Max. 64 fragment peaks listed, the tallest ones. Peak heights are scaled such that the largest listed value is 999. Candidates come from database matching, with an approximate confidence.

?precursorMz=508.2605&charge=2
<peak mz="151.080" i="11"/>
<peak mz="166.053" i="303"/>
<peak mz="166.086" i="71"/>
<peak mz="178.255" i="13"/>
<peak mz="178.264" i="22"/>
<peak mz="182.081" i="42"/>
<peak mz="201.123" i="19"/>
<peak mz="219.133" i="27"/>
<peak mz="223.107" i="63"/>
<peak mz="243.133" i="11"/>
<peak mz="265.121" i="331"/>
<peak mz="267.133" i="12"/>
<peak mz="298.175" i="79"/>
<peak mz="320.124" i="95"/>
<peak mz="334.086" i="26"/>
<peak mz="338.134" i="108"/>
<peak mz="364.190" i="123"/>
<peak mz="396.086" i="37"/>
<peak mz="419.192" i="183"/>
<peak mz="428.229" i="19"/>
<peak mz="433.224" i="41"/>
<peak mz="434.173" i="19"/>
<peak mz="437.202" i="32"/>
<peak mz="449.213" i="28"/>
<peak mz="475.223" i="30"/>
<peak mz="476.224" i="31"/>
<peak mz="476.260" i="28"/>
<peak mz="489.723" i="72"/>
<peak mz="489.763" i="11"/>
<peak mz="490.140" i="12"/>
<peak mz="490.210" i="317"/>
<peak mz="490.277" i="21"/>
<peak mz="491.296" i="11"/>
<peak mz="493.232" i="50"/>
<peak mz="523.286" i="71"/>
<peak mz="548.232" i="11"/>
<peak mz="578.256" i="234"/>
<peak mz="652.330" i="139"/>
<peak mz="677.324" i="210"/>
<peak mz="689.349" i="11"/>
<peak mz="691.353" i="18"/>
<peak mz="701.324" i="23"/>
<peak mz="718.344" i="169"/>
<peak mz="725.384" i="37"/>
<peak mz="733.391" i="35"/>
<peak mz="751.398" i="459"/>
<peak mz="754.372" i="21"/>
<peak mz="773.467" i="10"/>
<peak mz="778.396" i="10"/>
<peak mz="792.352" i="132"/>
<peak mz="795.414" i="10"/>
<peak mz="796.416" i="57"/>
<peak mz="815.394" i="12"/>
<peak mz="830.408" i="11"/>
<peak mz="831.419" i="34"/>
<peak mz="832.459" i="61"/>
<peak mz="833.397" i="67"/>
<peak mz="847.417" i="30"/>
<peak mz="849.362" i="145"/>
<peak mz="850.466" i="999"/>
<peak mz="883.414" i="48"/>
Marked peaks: y1 166.053, y2 265.121, y3 364.190, y4 493.232, y6 718.344, y7 831.419, b3 298.175, b5 523.286, b6 652.330, b7 751.398, b8 850.466, y2-CH4SO 201.123, y4-H2O 475.223, b7-H2O 733.391, b8-H2O 832.459, precursor-CH4SO++ 476.260
Best match: SPLPQEVVM[+15.9949]
Confidence in the match: 99%
Molecular formula: C44H74N10O15S
Theoretical neutral mass: 1014.5056 Da
Matched intensity: 55%
Cleavages seen: 6 of 8
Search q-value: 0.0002
Source protein: Aminopeptidase RNPEPL1 (RNPEPL1, Q9HAU8)
Position in protein: 576-584
Organism: Homo sapiens
Observed mass: 1014.506 Da
Probably co-isolated: HPDVEVDGF, 2+, precursor 507.73. Ions: y1 166.086, y2 223.107, y3 338.134, y4 437.202, b4 449.213, b5 578.256, b6 677.324, b7 792.352

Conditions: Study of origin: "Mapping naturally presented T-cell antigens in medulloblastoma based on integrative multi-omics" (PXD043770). The analysed material came from Homo sapiens. Recorded for this sample: material: brain tumor tissue; clinical group: medulloblastoma; extract: HLA class I immunoprecipitation (W6/32). There was no protease digestion in this experiment. Instrument: Orbitrap Fusion Lumos, CID.